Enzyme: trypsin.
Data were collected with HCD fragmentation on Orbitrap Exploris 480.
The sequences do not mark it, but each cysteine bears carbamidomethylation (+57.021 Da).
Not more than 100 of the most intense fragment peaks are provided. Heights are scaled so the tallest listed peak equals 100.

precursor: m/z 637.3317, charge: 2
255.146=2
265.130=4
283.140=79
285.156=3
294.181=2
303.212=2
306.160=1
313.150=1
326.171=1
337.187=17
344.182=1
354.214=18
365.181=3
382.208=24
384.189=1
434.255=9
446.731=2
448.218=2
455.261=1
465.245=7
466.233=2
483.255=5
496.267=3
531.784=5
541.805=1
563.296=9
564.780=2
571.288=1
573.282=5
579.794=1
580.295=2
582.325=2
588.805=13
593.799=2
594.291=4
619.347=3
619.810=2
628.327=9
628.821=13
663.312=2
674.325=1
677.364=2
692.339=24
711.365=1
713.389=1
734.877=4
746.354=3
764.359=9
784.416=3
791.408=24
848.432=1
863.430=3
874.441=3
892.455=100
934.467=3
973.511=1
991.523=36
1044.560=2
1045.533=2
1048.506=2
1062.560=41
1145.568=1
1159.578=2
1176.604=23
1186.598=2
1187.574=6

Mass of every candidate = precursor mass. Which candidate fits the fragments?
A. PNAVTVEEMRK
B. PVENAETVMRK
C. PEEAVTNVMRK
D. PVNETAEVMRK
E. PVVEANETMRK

A, that is, PNAVTVEEMRK. Matching b and y ions: 18 for A, 6 for B, 4 for C, 4 for D and 5 for E.

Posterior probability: 99%
Peaks accounted for:
a3	255.146
b3-H2O	265.130
b3	283.140
internal-NAV	285.156
y2	303.212
a4	354.214
b4-NH3	365.181
b4	382.208
y3	434.255
y7++	446.731
a5	455.261
b5-H2O	465.245
b5-NH3	466.233
b5	483.255
y8++	496.267
y9++	531.784
y4	563.296
y10-H2O++	579.794
y10-NH3++	580.295
b6	582.325
y10++	588.805
p-H2O++	628.327
p-NH3++	628.821
y5-H2O	674.325
y5	692.339
b7	711.365
y6	791.408
y7-H2O	874.441
y7	892.455
y8-H2O	973.511
y8	991.523
y9-H2O	1044.560
y9-NH3	1045.533
y9	1062.560
y10-NH3	1159.578
y10	1176.604